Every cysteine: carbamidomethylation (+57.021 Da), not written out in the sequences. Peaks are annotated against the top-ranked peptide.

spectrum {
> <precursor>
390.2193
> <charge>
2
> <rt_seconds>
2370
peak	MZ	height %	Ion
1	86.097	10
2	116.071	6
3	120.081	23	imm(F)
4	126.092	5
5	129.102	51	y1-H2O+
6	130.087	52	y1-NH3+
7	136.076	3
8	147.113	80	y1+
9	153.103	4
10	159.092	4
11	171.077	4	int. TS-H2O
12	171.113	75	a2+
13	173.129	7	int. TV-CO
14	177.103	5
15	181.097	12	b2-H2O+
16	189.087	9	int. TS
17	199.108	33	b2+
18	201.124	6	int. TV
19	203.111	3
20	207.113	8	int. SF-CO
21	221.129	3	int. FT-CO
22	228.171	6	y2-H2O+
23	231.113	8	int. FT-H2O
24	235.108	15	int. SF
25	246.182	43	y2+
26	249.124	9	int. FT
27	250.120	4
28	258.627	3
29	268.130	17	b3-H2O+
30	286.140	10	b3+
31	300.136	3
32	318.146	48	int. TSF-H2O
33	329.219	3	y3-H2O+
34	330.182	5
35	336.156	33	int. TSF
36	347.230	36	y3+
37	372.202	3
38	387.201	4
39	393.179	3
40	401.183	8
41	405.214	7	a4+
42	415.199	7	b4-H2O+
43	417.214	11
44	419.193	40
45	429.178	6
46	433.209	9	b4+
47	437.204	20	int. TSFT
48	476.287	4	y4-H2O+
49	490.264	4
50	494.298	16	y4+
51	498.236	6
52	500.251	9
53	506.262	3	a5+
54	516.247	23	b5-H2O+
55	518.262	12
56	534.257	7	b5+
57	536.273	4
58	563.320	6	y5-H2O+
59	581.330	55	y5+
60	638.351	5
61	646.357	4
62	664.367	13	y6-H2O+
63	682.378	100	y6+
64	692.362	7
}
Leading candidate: PTSFTVK (confidence 99%)
Mods: none; Formula: C36H58N8O11; Theoretical neutral mass: 778.4225 Da; Intensity explained: 83%; Cleavages seen: 6 of 6; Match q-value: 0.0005; Precursor neutral mass: 778.424 Da

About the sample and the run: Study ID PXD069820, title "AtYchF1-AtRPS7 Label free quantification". The sample under study is from Arabidopsis thaliana. Sample conditions: material: whole seedlings; time: 11 days old. Proteins were digested with trypsin. Acquired on Orbitrap Fusion Lumos with HCD.